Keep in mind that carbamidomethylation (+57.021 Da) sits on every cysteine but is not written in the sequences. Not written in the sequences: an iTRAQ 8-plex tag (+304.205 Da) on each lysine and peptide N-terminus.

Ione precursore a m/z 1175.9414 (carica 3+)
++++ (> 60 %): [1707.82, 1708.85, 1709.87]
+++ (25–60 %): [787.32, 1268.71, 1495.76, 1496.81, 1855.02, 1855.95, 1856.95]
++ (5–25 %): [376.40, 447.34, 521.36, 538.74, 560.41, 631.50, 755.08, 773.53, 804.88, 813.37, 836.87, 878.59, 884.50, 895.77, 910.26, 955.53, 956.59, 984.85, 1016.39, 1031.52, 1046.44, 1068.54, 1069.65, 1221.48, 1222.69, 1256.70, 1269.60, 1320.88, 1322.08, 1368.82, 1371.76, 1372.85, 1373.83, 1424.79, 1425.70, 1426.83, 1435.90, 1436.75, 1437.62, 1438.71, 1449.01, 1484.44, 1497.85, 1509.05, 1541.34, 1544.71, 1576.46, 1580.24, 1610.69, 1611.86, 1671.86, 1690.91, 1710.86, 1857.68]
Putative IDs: {"AALAGGTTM[Oxidation]ILDHVFPDAGVSLLAAYEQW[Dioxidation]R": "very likely"}
Modifications: oxidation on M9 and dioxidation on W29
Formula: C151[13C]7H245N40[15N]O48S
Calculated mass: 3524.7917 Da
Error: +3.0 ppm
Intensity explained: 52%
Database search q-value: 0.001
From protein: Dihydropyrimidinase-related protein 4 (Dpysl4, Q62951)
Protein positions: 87-116
Stretches of unproven order: G5-L11, G19-V20, S21-L22, Y26-E27, Q28-R30
Marked peaks: 376.40 = b1, 447.34 = b2, 521.36 = y3, 560.41 = b3, 631.50 = b4, 787.32 = b13^2+, 813.37 = y5, 884.50 = y6, 910.26 = b15^2+, 955.53 = y7, 1016.39 = b17^2+, 1046.44 = y18^2+, 1068.54 = y8, 1069.65 = y8 isotope, 1268.71 = y10, 1269.60 = y10 isotope, 1320.88 = b11, 1322.08 = b24^2+, 1424.79 = y12, 1435.90 = b12, 1436.75 = b12 isotope, 1495.76 = y13, 1496.81 = y13 isotope, 1610.69 = y14, 1671.86 = b14, 1707.82 = y15, 1855.02 = y16, 1855.95 = y16 isotope

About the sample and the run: The sample was obtained from Rattus rattus. Sample details: material: INS-1E insulinoma cells; strain: INS-1E. Proteins were cut into peptides with trypsin. Data were collected with CID fragmentation on LTQ Orbitrap Velos. Fragment tolerance: 0.5 m/z.